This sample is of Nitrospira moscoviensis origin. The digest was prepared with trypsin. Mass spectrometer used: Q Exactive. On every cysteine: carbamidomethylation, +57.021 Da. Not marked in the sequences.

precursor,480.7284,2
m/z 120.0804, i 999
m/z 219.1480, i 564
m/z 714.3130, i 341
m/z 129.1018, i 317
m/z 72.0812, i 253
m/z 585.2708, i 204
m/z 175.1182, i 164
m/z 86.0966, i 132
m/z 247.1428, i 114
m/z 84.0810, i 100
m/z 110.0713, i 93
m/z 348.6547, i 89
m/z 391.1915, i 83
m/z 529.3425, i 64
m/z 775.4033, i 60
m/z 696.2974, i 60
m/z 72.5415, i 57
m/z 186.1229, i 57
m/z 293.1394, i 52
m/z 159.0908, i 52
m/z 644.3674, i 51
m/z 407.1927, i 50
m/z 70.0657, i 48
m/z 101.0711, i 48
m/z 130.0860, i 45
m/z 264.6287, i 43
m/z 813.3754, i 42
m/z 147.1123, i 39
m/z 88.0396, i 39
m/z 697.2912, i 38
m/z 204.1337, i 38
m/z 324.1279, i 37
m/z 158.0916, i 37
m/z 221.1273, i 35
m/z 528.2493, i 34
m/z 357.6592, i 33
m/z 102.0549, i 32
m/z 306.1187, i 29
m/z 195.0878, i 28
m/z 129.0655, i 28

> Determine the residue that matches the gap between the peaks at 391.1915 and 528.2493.
The gap comes to 137.0578. The residue that fits is histidine (H), residue mass 137.0589.

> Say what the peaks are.
Imm-F (120.0804) | a2 (219.1480) | y6 (714.3130) | Imm-V (72.0812) | y5 (585.2708) | y1 (175.1182) | b2 (247.1428) | Imm-H (110.0713) | y6-H2O++ (348.6547) | y3 (391.1915) | y6-H2O (696.2974) | y5++ (293.1394) | y7++ (407.1927) | y4++ (264.6287) | y7 (813.3754) | y6-NH3 (697.2912) | int(EGH) (324.1279) | y1-NH3 (158.0916) | y4 (528.2493) | y6++ (357.6592) | Imm-E (102.0549) | int(EGH-H2O) (306.1187) | int(GH) (195.0878)

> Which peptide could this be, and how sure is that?
FVEGHSER
P(correct): 0.99